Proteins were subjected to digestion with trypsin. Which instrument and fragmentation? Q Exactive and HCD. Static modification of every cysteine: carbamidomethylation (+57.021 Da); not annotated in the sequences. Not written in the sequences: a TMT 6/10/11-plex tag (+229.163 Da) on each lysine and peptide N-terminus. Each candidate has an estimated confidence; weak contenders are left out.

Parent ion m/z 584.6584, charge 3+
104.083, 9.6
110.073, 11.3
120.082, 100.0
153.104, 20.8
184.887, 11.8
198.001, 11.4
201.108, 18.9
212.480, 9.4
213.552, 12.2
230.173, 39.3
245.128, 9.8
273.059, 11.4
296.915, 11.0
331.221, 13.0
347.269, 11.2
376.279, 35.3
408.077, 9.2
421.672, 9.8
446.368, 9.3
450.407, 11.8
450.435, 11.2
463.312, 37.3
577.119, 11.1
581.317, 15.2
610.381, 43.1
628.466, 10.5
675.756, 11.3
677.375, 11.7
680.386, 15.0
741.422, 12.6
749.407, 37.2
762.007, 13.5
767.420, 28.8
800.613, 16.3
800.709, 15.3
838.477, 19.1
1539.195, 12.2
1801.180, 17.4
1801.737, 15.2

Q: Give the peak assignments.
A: 376.279 y1 +K, 463.312 y2 +S, 610.381 y3 +F, 741.422 y4 +M, 838.477 y5 +P, 331.221 b1 +T, 581.317 b3 +YS, 680.386 b4 +V, 767.420 b5 +S, 749.407 b5-H2O, 120.082 Imm-F, 230.173 whole tag

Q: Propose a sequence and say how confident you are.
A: TYSVSFPMFSK
Match confidence: firm, 99%

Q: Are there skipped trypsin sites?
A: Zero.

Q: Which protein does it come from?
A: Glutathione peroxidase 7 (Gpx7, Q99LJ6, Mus musculus), residues 106 to 116.